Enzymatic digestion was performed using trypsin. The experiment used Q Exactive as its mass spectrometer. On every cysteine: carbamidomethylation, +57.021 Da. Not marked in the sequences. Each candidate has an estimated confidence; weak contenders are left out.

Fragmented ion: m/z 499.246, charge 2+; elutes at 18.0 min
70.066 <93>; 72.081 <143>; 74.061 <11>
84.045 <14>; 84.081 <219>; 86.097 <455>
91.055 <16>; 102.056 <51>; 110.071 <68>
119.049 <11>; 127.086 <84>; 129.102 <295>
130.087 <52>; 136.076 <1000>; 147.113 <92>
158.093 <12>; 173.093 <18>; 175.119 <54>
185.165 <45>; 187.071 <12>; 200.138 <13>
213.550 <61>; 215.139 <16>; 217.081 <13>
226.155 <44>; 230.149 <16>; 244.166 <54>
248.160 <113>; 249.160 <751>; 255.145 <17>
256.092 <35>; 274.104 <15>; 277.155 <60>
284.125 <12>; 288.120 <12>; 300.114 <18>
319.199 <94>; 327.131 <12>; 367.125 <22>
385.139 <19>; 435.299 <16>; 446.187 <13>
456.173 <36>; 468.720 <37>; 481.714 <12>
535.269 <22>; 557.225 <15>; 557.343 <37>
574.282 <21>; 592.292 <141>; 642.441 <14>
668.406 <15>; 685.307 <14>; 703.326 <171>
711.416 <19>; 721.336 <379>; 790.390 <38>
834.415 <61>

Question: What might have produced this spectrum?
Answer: YIEGSEATK (very strong, 99%)

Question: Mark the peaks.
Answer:
| m/z | ion |
|---|---|
| 147.113 | y1 |
| 248.160 | y2 |
| 319.199 | y3 |
| 535.269 | y5 |
| 592.292 | y6 |
| 721.336 | y7 |
| 834.415 | y8 |
| 277.155 | b2 |
| 129.102 | y1-H2O |
| 130.087 | y1-NH3 |
| 230.149 | y2-H2O |
| 574.282 | y6-H2O |
| 703.326 | y7-H2O |
| 249.160 | a2 |
| 173.093 | internal-AT |
| 187.071 | internal-EG |
| 217.081 | internal-SE |
| 256.092 | internal-EGS-H2O |
| 274.104 | internal-EGS |
| 288.120 | internal-SEA |
| 74.061 | imm. T |
| 84.045 | imm. E-H2O |
| 84.081 | imm. K-NH3 |
| 86.097 | imm. L/I |
| 102.056 | imm. E |
| 136.076 | imm. Y |

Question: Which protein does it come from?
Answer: Integrin beta (DPMN_036861, A0A9D4MDC5), residues 218 to 226.

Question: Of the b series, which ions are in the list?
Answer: b2.

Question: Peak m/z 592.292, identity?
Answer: m/z 592.292: y6, the last 6 residues (GSEATK), charge 1+.